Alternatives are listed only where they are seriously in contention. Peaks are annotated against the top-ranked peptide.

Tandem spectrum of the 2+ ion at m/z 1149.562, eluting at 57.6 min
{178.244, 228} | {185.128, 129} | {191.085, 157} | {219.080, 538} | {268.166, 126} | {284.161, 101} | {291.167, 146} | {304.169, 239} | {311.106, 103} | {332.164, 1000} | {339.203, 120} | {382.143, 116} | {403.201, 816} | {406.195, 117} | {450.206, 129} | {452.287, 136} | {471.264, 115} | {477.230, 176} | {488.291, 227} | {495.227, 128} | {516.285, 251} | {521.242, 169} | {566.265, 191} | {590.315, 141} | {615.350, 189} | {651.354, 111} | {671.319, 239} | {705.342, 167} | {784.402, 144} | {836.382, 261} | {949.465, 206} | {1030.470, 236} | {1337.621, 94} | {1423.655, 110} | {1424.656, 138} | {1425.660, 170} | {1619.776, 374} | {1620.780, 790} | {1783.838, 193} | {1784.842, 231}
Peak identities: int AL 185.128, a2 191.085, b2 219.080, b3-CH4SO 268.166, int PVS 284.161, y3 291.167, a3 304.169, b3 332.164, b4-CH4SO 339.203, b4 403.201, y4 406.195, b5-CH4SO 452.287, y5 477.230, a5 488.291, b5 516.285, y6 590.315, b6-CH4SO 615.350, int PVSMQQ 671.319, y7 705.342, y8 836.382, y9 949.465, y13 1423.655, y13 13C 1424.656, y13 13C2 1425.660, y15 1619.776
Interpretation: M(ox)ALALYPVSMQQIMDIADSGK (confident)
Molecular formula: C99H164N24O32S3; Monoisotopic mass: 2297.1106 Da; Share of listed intensity explained: 68%; Bonds covered: 13 of 20; Precursor neutral mass: 2297.109 Da; Stretches of unproven order: M1-A2, P7-V8, S9-Q12, S19-K21

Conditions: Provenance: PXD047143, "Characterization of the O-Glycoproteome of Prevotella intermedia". The analysed material came from Prevotella intermedia ATCC 25611 = DSM 20706. Digestion protease: trypsin. Spectra from Orbitrap Fusion Lumos, fragmentation method HCD.